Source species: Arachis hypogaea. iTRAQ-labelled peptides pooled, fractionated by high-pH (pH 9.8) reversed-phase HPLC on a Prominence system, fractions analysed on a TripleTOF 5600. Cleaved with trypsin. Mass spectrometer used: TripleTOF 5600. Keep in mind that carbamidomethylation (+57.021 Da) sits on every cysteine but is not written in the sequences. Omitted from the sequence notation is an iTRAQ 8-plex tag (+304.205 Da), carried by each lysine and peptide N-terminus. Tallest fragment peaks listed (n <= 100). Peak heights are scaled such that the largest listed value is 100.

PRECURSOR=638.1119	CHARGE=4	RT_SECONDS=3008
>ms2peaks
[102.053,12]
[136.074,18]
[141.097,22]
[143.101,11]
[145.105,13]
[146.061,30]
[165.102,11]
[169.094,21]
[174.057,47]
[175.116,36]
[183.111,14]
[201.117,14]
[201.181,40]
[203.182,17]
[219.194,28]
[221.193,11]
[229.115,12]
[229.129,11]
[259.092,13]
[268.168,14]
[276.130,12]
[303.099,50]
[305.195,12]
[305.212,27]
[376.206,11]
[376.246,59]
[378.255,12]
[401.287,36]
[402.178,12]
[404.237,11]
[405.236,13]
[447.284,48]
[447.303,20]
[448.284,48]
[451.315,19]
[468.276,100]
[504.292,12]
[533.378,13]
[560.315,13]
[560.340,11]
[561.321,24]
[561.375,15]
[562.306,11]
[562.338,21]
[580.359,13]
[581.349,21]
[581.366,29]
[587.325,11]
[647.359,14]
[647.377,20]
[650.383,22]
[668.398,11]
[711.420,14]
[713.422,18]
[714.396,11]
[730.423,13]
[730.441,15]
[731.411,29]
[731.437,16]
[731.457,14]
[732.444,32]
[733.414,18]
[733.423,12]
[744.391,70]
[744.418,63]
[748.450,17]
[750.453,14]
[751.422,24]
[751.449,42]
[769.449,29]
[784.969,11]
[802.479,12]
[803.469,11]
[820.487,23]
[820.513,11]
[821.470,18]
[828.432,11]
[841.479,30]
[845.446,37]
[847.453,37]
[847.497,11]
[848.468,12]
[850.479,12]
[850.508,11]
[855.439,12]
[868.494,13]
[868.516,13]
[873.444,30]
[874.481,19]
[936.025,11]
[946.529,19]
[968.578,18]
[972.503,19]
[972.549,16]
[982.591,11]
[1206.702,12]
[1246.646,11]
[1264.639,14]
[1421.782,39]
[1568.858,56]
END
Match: YLSTVLFQSIREEVEK, 0.99
Molecular formula: C102[13C]14H189N27[15N]2O34 | Theoretical neutral mass: 2548.4362 Da | Mass error: -6.9 ppm | Bonds covered: 12 of 15 | Residues the ladder does not order: I10-E13
Fragment annotation: y1 +K (451.315); y2 +E (580.359); y7 (1206.702); y8++ +S (647.377); y9 +Q (1421.782); y10 +F (1568.858); y11++ +L (841.479); y11+++ (561.321); b1 +Y (468.276); b2 +L (581.366); b3 +S (668.398); b4 +T (769.449); b5 +V (868.516); b13++ (936.025); b3-H2O (650.383); b4-H2O (751.422); b5-H2O (850.508); immonium Y (136.074); cleaved tag (305.212)